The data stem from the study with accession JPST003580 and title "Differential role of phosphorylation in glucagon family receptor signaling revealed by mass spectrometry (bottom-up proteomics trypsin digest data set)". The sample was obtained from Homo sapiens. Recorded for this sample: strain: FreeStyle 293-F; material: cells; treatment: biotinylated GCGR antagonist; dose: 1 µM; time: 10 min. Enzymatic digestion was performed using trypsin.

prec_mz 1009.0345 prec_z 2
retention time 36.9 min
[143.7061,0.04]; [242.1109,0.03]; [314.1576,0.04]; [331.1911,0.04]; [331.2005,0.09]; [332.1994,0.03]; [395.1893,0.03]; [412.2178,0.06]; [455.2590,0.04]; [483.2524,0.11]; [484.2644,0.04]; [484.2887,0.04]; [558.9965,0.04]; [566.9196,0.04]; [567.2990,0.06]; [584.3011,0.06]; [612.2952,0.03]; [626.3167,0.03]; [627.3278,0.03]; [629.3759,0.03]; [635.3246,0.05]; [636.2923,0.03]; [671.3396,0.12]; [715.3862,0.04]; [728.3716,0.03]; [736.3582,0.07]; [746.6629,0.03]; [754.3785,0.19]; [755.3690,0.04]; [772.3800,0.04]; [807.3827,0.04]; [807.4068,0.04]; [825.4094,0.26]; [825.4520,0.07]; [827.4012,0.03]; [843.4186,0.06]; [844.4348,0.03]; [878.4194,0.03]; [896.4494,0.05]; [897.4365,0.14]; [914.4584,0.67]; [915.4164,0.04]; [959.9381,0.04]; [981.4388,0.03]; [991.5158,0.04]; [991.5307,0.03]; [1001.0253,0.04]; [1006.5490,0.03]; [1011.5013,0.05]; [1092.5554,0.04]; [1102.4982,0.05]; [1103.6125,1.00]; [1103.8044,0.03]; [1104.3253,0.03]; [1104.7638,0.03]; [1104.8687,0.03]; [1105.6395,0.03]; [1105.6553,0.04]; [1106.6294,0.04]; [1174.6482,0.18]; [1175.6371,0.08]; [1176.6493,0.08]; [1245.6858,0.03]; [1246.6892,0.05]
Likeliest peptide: (+57.02)-SPAVATSTAAPPPPSSPLPSK 75%
Precursor neutral mass: 2016.054 Da
Peaks accounted for: [(242.1109, "b2"), (331.2005, "y3"), (412.2178, "b4"), (455.2590, "a5"), (483.2524, "b5"), (584.3011, "b6"), (671.3396, "b7"), (715.3862, "y7"), (754.3785, "b8-18"), (772.3800, "b8"), (825.4094, "b9-18"), (843.4186, "b9"), (844.4348, "y18-17^2"), (896.4494, "b10-18"), (914.4584, "b10"), (1006.5490, "y10"), (1011.5013, "b11"), (1103.6125, "y11"), (1174.6482, "y12"), (1245.6858, "y13"), (1246.6892, "y13 M+1")]